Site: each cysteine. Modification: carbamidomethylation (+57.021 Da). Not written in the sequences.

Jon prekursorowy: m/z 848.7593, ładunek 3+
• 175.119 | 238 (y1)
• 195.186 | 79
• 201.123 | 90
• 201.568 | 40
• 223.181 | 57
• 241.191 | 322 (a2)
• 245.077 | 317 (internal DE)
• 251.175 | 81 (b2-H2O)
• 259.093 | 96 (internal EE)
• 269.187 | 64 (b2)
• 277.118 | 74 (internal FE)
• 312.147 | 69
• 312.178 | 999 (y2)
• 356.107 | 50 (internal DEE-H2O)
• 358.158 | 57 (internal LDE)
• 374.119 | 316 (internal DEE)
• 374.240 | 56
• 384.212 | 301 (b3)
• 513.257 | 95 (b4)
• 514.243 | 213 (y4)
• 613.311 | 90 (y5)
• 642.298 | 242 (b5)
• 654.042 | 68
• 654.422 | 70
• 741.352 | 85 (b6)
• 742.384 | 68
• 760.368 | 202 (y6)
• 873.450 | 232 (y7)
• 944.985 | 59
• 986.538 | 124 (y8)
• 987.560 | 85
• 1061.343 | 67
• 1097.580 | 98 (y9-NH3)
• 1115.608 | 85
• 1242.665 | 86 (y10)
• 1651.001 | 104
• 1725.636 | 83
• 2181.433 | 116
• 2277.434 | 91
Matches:
- [Acetyl]-ILDEEVFEGDIQQLLFVSDHR 0.99
Mods: acetylation on the N-terminus
Molecular formula: C114H174N28O38
Theoretical neutral mass: 2543.2544 Da
From protein: Collagen alpha-1(V) chain (COL5A1, P20908)
Location: 211-231
Protein's organism: Homo sapiens
Residues the ladder does not order: I1-L2, F7-I11, S18-D19

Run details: Material from Homo sapiens was analysed. Digestion enzyme: trypsin. Method used for fragmentation: HCD.